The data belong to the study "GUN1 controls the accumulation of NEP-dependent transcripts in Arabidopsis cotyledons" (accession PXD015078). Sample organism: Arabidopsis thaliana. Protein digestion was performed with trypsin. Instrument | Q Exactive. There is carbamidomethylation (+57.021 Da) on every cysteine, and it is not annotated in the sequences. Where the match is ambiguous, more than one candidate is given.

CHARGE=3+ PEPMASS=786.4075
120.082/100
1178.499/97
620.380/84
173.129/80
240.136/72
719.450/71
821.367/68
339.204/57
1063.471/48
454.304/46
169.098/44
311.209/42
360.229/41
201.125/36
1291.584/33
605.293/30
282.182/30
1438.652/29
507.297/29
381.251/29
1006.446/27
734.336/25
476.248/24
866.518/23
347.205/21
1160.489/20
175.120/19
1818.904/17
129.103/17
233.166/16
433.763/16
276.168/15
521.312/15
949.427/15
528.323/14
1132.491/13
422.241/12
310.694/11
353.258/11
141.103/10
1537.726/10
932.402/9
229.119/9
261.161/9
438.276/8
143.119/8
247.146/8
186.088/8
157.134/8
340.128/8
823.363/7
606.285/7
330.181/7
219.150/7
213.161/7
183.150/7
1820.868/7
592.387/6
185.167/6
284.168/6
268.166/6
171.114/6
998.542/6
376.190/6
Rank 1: TVPAAVPAIVFLS(fo)GGQSEEEATR [90%]
Modified residues: formylation on S13 | Formula: C103H165N27O36 | Theoretical neutral mass: 2356.1911 Da | Mass error: +4.1 ppm | Intensity explained: 74% | Cleavages seen: 16 of 22 | Neutral mass: 2356.201 Da | Stretches of unproven order: T1-V2, P3-V6, P7-I9
Explained peaks:
120.082,F immonium
141.103,int PA-CO
143.119,int AV-CO
169.098,int PA
171.114,int AV
173.129,a2
175.120,y1
185.167,int IV-CO
186.088,int GQ
201.125,b2
213.161,int IV
219.150,int VF-CO
229.119,int LS(fo)
233.166,int FL-CO
240.136,int PAA
247.146,int VF
261.161,int FL
268.166,int VPA
276.168,y2
282.182,int PAI
330.181,y3-NH3
339.204,int VPAA
347.205,y3
360.229,int IVF
376.190,int FLS(fo)
381.251,int VPAI
422.241,b5-H2O
476.248,y4
507.297,int PAAVPA
521.312,b6-H2O
528.323,int PAIVF
605.293,y5
734.336,y6
821.367,y7
932.402,y8-NH3
949.427,y8
1006.446,y9
1063.471,y10
1160.489,y11-H2O
1178.499,y11
1291.584,y12
1438.652,y13
1537.726,y14
1818.904,y17